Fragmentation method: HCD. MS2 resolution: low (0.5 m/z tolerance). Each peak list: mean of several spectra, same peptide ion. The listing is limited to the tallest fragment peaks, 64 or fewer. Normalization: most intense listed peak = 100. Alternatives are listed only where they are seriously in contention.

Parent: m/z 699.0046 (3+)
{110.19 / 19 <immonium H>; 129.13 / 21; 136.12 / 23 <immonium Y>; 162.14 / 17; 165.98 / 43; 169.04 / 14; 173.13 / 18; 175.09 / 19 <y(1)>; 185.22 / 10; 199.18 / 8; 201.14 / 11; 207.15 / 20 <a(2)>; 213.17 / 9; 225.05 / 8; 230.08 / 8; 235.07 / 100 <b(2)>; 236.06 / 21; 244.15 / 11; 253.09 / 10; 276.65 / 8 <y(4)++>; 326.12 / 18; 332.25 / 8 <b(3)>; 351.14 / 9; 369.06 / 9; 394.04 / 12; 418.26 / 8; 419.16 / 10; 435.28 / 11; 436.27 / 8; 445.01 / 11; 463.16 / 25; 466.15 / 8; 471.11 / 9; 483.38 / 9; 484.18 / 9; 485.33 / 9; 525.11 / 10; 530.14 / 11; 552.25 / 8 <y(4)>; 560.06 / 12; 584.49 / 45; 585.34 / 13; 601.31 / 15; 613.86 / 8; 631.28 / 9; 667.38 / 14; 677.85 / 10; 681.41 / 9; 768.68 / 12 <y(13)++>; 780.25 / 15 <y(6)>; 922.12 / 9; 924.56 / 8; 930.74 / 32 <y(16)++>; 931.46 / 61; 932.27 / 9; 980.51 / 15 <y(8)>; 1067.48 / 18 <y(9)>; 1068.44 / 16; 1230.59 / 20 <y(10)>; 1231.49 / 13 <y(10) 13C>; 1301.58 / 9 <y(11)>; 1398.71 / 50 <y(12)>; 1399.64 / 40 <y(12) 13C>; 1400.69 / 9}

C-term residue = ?
R, that is, arginine.

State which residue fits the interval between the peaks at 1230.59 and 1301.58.
Difference 70.99, in line with alanine (A) (residue mass 71.04).

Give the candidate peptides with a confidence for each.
{"PHPIDHPAYSSLNNTFER": 0.99}